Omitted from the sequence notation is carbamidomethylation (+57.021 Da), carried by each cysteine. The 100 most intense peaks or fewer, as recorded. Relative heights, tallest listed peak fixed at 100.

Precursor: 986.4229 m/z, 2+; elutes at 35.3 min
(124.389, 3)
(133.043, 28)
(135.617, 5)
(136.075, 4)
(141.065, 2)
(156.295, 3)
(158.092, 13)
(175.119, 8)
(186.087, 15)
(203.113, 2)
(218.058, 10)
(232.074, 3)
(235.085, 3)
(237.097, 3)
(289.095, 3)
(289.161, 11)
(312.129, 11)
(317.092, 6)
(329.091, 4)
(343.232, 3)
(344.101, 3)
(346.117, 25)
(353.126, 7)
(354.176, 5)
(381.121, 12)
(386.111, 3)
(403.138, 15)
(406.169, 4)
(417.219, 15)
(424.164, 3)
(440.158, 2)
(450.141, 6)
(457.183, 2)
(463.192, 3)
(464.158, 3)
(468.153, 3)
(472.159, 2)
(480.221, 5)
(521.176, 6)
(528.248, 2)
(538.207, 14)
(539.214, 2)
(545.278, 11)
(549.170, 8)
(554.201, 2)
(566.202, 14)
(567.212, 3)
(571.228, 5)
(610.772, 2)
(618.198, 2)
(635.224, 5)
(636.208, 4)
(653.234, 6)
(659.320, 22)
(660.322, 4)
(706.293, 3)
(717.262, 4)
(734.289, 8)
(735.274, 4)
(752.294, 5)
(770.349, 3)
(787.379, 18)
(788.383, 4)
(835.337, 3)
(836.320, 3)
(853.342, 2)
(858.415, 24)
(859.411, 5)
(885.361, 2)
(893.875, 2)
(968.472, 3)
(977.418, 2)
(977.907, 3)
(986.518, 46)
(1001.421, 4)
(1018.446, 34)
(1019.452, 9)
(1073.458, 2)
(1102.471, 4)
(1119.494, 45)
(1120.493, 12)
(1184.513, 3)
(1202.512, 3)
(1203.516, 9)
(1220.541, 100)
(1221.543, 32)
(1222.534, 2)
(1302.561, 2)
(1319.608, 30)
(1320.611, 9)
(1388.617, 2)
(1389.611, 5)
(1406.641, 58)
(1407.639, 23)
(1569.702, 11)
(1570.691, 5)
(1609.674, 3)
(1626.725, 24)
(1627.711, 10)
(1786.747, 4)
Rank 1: NACGYSVTTCAQNQQNR (very high)
Formula: C76H122N28O30S2 | Calculated monoisotopic mass: 1970.8323 Da | Mass error: -0.5 ppm | Explained intensity: 80% | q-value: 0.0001 | Observed mass: 1970.831 Da
Peak annotations: 133.04 imm C(cam); 136.08 imm Y; 158.09 a2; 175.12 y1; 186.09 b2; 218.06 internal CG; 232.07 internal AC; 289.10 internal ACG; 289.16 y2; 329.09 b3-NH3; 346.12 b3; 381.12 internal CGY; 386.11 b4-NH3; 403.14 b4; 417.22 y3; 468.15 internal CGYS; 528.25 y4-NH3; 538.21 a5; 539.21 a5 13C; 545.28 y4; 549.17 b5-NH3; 566.20 b5; 610.77 y10^2+; 635.22 b6-H2O; 636.21 b6-NH3; 653.23 b6; 659.32 y5; 660.32 y5 13C; 734.29 b7-H2O; 735.27 b7-NH3; 752.29 b7; 770.35 y6-NH3; 787.38 y6; 788.38 y6 13C; 835.34 b8-H2O; 836.32 b8-NH3; 853.34 b8; 858.42 y7; 859.41 y7 13C; 885.36 y15-NH3^2+; 893.88 y15^2+; 977.42 precursor-H2O^2+; 977.91 precursor-NH3^2+; 1001.42 y8-NH3; 1018.45 y8; 1019.45 y8 13C; 1102.47 y9-NH3; 1119.49 y9; 1120.49 y9 13C; 1203.52 y10-NH3; 1220.54 y10; 1221.54 y10 13C; 1319.61 y11; 1320.61 y11 13C; 1389.61 y12-NH3; 1406.64 y12; 1407.64 y12 13C; 1569.70 y13; 1626.73 y14; 1786.75 y15

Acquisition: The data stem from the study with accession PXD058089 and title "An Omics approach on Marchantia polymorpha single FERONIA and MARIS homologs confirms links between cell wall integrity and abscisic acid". Source organism: Marchantia polymorpha. The study compares Marchantia polymorpha knock-down mutants of the FERONIA homolog (Mpfer-1) and the MARIS homolog (Mpmri-1) with wild-type Tak-1 and Tak-2 by transcriptomics and proteomics. It asks how these cell wall integrity components regulate defense and abscisic acid responses. Thalli with rhizoids ground, urea/DTT extraction, chloroform-methanol precipitation, trypsin digest; pooled library SCX StageTip fractionation; EASY-nLC 1200 C18 nanoLC, Q Exactive Plus, data-dependent Top15 HCD. The proteins underwent trypsin digestion. Data were collected with HCD fragmentation on Q Exactive Plus.